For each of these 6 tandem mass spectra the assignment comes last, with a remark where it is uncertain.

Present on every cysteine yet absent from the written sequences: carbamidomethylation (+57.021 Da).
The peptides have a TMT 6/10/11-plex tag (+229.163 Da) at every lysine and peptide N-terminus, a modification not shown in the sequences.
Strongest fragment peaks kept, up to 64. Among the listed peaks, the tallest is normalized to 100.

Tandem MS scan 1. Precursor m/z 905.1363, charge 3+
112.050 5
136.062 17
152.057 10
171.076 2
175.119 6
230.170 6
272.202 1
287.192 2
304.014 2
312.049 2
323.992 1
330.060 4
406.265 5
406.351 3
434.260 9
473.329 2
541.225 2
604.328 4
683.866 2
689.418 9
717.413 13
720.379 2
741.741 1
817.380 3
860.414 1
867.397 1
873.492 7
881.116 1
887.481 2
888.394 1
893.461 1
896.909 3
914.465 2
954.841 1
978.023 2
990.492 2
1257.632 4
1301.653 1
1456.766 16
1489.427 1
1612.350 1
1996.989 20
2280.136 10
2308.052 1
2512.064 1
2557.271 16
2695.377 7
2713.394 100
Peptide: none found

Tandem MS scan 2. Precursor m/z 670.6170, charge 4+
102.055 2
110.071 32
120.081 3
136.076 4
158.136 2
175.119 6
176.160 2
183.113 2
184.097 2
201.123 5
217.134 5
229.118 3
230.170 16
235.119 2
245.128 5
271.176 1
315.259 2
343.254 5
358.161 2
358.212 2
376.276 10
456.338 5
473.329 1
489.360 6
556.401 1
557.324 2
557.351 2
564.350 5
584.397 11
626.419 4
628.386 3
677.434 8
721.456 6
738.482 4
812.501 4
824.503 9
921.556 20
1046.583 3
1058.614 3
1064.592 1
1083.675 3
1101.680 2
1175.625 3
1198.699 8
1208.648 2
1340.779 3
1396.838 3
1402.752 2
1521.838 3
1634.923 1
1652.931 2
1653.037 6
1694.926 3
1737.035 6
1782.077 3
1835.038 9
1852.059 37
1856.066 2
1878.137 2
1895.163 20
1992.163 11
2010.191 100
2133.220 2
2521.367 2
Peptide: none found

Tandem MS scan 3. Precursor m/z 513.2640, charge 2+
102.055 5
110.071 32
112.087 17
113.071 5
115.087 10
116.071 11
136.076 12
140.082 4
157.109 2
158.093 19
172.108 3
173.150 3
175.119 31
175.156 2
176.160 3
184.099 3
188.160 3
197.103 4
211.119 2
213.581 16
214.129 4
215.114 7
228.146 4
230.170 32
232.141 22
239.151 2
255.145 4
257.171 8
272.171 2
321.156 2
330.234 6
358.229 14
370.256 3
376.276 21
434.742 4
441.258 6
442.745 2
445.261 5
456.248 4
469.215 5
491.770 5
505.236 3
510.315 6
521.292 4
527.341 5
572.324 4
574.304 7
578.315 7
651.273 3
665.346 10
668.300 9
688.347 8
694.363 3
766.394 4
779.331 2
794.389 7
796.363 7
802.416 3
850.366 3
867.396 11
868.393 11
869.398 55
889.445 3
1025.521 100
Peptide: QYGSEGR
Assignment confidence: fair
Fragment ions: 1025.521 (precursor), 230.170 (tag ion), 175.119 (y1), 232.141 (y2), 158.093 (y1-17), 112.087 (imm(R-17)), 358.229 (b1), 136.076 (imm(Y)), 665.346 (b4), 668.300 (y6), 794.389 (b5), 578.315 (b3), 215.114 (y2-17), 330.234 (a1), 102.055 (imm(E)), 766.394 (a5), 521.292 (b2), 214.129 (y2-18), 505.236 (y5), 651.273 (y6-17), 157.109 (y1-18)

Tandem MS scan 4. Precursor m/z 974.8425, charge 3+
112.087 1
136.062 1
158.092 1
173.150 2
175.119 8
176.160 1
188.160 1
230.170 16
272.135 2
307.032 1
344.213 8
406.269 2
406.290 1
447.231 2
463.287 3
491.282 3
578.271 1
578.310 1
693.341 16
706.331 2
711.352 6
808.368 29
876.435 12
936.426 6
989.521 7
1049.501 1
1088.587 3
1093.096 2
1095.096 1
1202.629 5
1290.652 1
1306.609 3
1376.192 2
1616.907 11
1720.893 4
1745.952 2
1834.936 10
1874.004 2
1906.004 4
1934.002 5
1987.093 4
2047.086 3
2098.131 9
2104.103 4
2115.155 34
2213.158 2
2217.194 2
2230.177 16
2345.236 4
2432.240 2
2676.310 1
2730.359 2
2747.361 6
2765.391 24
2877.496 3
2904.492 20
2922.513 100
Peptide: unidentified

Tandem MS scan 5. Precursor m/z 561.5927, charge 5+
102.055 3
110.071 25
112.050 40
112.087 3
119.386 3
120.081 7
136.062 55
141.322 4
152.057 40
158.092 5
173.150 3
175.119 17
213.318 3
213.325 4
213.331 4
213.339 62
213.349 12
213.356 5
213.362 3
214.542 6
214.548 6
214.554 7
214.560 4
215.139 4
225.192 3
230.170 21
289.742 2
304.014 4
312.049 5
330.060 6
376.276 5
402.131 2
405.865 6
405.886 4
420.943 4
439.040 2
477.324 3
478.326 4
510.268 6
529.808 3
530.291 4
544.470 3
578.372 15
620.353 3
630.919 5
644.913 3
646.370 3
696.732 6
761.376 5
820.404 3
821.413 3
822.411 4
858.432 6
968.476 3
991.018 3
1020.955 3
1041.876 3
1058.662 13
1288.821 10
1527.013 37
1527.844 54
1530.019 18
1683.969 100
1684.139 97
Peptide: no reliable match

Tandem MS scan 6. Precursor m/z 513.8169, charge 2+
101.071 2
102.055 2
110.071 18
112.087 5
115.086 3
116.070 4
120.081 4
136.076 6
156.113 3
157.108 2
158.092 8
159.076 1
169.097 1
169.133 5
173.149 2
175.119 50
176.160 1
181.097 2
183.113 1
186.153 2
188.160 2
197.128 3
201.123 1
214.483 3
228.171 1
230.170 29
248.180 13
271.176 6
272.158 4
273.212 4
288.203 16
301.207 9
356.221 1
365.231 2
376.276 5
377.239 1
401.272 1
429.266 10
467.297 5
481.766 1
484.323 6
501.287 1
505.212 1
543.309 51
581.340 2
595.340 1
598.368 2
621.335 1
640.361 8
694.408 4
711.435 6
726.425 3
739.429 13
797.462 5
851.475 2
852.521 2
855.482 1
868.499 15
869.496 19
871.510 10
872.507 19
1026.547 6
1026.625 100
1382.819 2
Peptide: AQNPVLR
Assignment confidence: good
Calculated monoisotopic mass: 1025.6185 Da
Precursor mass error: +0.8 ppm
Fragment ions: 1026.625 (precursor), 543.309 (b3), 175.119 (y1), 230.170 (tag ion), 288.203 (y2), 739.429 (b5), 429.266 (b2), 301.207 (b1), 640.361 (b4), 158.092 (y1-17), 271.176 (y2-17), 711.435 (a5), 484.323 (y4), 112.087 (imm(R-17)), 467.297 (y4-17), 273.212 (a1), 726.425 (y6), 852.521 (b6), 598.368 (y5), 101.071 (imm(Q)), 157.108 (y1-18), 581.340 (y5-17), 401.272 (a2)

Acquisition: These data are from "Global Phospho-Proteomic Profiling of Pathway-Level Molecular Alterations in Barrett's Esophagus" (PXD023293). organism=Homo sapiens. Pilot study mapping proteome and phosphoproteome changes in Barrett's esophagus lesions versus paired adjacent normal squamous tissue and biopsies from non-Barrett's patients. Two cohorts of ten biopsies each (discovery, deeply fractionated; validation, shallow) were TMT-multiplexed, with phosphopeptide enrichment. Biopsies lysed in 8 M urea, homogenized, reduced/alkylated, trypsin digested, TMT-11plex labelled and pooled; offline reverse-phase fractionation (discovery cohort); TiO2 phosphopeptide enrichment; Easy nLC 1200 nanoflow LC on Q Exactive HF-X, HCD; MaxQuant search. The protease used was trypsin. Instrument | Q Exactive HF-X. Charge deconvolution was applied to those fragments whose charge was readable.